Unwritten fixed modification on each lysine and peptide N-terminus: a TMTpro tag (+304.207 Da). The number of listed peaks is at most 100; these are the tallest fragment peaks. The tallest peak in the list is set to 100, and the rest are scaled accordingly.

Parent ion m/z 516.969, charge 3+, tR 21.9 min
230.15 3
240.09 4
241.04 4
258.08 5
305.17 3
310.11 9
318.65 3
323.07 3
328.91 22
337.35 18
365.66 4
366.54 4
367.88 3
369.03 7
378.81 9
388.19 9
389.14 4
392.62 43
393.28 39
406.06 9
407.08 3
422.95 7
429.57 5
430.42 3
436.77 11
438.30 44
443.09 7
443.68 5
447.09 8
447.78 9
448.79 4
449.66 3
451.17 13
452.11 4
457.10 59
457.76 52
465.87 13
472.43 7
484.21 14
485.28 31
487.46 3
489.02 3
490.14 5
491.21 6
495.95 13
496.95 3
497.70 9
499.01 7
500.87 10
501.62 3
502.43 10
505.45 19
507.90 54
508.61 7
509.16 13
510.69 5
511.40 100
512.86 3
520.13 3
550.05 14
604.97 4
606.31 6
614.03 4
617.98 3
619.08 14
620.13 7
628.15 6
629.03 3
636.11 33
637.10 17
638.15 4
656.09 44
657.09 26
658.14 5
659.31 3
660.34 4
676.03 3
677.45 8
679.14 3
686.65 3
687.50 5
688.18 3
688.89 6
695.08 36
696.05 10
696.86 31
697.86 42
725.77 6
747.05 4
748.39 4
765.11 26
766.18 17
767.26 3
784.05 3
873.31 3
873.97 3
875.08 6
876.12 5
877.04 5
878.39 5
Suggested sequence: TIHQEQGK (prob. 0.95)
Mods: only the fixed ones; Chemical formula: C55[13C]14H115N15[15N]4O20; Theoretical neutral mass: 1547.8917 Da; Matched intensity: 30%; Bond coverage: 6 of 7; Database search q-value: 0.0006; Observed mass: 1547.885 Da; Order not fixed by the main ion series: I2-H3
What each peak is: b4++ at 392.62 | b1 at 406.06 | b1 M+1 at 407.08 | y5++ at 447.09 | y1 at 451.17 | y1 M+1 at 452.11 | b5++ at 457.10 | y2 at 507.90 | b7++ at 550.05 | y3-NH3 at 619.08 | y3-NH3 M+1 at 620.13 | y3 at 636.11 | y3 M+1 at 637.10 | b3 at 656.09 | y4 at 765.11 | y4 M+1 at 766.18

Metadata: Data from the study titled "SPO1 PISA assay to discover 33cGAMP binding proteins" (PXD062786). The biological source of the sample is Bacillus phage SPO1. Experimental condition: material: phage-infected cell lysate; extract: soluble protein after heat treatment (PISA); multiplexed conditions: buffer control, 3′3′-cGAMP 200 µM, 3′3′-cGG 200 µM; heat gradient 48–58 °C. The proteins were cleaved with trypsin. Fragmentation: CID; instrument: Orbitrap Eclipse. Fragments were measured at unit resolution, so match them within 0.5 m/z.